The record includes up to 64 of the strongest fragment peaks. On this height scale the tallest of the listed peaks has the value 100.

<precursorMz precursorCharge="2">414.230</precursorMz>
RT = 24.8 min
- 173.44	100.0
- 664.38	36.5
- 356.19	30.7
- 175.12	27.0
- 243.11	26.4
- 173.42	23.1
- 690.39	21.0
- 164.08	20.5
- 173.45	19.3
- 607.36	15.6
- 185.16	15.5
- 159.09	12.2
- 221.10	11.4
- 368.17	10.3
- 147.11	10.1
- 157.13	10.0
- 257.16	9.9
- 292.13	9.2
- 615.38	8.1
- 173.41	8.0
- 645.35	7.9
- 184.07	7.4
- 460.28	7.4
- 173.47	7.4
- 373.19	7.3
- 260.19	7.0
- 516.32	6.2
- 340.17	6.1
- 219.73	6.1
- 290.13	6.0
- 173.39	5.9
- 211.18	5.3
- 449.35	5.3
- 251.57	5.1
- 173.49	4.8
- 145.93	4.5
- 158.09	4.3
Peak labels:
175.12,y1
607.36,y5
664.38,y6
164.08,b1
221.10,b2
368.17,b3
158.09,y1-NH3
257.16,y2-NH3
292.13,int. GFS
Top hit: [Delta:H(2)C(2)]-HGFSVVR (0.85)
Modifications: an acetaldehyde adduct on the N-terminus
Share of listed intensity explained: 27%
Bonds covered: 4 of 6
Neutral mass: 826.445 Da
Order not fixed by the main ion series: S4-V6

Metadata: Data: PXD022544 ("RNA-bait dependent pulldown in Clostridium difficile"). The sample analysed here came from Clostridioides difficile 630. RNA-binding proteins of Clostridium difficile strain 630 were captured from cell lysate with biotinylated bait RNAs on streptavidin beads and identified by mass spectrometry. enzyme=trypsin. The instrument was Orbitrap Fusion, and the fragmentation method was HCD.